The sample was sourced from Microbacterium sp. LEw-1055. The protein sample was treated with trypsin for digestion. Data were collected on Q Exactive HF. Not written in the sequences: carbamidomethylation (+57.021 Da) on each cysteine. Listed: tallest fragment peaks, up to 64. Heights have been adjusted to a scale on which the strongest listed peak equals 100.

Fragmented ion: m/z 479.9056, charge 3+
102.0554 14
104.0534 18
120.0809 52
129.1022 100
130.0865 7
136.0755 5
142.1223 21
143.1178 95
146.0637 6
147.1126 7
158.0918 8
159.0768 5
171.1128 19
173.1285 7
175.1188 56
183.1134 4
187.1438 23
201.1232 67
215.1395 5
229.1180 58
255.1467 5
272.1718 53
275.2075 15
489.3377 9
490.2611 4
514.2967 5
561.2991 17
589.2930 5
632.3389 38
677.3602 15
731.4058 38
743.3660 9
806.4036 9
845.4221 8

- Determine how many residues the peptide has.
  12 residues in total.

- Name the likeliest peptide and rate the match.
  AVMSDKEYIEPR - 99%

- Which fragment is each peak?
  175.1188 → y1
272.1718 → y2
514.2967 → y4
677.3602 → y5
806.4036 → y6
171.1128 → b2
158.0918 → y1-NH3
255.1467 → y2-NH3
143.1178 → a2
102.0554 → imm E
104.0534 → imm M
136.0755 → imm Y